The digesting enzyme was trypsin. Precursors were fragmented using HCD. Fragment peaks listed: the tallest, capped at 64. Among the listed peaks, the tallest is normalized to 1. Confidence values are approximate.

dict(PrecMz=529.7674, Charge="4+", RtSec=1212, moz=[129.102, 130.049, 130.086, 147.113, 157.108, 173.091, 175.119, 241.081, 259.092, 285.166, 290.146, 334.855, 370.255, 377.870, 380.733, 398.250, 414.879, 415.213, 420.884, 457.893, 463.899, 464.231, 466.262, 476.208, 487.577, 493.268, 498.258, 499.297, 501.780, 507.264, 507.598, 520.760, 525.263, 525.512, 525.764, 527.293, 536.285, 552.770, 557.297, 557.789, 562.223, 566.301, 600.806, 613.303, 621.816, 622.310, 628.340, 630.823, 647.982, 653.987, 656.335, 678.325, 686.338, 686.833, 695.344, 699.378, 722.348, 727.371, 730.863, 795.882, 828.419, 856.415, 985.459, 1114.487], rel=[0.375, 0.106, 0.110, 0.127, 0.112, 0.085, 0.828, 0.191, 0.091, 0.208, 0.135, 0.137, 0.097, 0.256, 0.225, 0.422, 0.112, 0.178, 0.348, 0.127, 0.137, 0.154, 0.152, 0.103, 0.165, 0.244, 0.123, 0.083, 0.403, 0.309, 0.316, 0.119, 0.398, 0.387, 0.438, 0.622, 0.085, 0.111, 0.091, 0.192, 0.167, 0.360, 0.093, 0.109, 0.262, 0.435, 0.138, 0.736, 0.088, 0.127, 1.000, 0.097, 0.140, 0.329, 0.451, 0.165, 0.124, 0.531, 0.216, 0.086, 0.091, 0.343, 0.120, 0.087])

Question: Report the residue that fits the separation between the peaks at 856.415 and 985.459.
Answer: Spacing 129.044 -> glutamate (E), residue mass 129.043.

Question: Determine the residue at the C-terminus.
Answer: Arginine, i.e. R.

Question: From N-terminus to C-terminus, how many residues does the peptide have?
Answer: 18 residues long.

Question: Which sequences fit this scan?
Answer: RQLEEAEEEATRANASRR
Match confidence: 99%
Competing matches: n/a

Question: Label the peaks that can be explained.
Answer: y1 (175.119) | y8^2 (466.262) | y9^2 (501.780) | y9^3 (334.855) | y10^2 (566.301) | y10^3 (377.870) | y11^2 (630.823) | y11^3 (420.884) | y12^2 (695.344) | y12^3 (463.899) | y13^2 (730.863) | y13^3 (487.577) | y17^3 (653.987) | b2 (285.166) | b3 (398.250) | b4 (527.293) | b5 (656.335) | b6 (727.371) | b7 (856.415) | b8 (985.459) | b17^3 (647.982) | y1-18 (157.108) | y9-17^2 (493.268) | y10-18^2 (557.297) | y10-17^2 (557.789) | y11-18^2 (621.816) | y11-17^2 (622.310) | y12-18^2 (686.338) | y12-17^2 (686.833) | y13-17^2 (722.348) | a3 (370.255) | a4 (499.297) | a5 (628.340) | a6 (699.378) | a7 (828.419) | parent-18^4 (525.263) | parent-17^4 (525.512) | int. AT (173.091) | int. EE-18 (241.081) | int. EE (259.092) | y12^3 M+1 (464.231) | parent-17^4 M+1 (525.764)

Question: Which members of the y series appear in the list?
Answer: y1, y8, y9, y10, y11, y12, y13 and y17.